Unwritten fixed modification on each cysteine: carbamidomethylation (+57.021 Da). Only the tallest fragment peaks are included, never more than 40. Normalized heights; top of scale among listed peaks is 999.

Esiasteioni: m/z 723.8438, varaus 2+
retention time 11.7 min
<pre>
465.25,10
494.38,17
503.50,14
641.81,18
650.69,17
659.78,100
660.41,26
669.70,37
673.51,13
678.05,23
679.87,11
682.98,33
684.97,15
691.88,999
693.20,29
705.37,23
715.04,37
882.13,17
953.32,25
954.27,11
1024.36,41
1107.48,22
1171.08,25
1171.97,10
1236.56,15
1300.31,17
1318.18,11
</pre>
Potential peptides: {"TYRGM[Oxidation]GSLAAM[Oxidation]EK": "90%"}
Mods: oxidation on M5 and oxidation on M11 | Chemical formula: C59H99N17O21S2 | Monoisotopic mass: 1445.6643 Da | Error: +6.1 ppm | Protein: Inosine-5'-monophosphate dehydrogenase (guaB, A0A2T5IIF9) | Position in protein: 389-401 | Taxon: Trichococcus patagoniensis | Measured neutral mass: 1445.673 Da | Order not shown by the fragments: T1-S7, L8-A9
Assignments: y6 (678.05) | b9 (953.32) | b9 isotope (954.27) | b10 (1024.36) | b11 (1171.08) | b11 isotope (1171.97) | b12 (1300.31)

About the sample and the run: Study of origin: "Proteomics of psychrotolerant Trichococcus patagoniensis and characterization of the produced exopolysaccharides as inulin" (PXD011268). The sample material stems from Trichococcus patagoniensis. Conditions of this sample: strain: DSM 18806T; material: cells; treatment: growth at 30 °C; extract: French press lysate, in-gel tryptic digest; fraction: gel slice b. Digestion enzyme: trypsin. Fragmentation was carried out by CID, with LTQ Orbitrap as the instrument. MS2 resolution: low (0.5 m/z tolerance).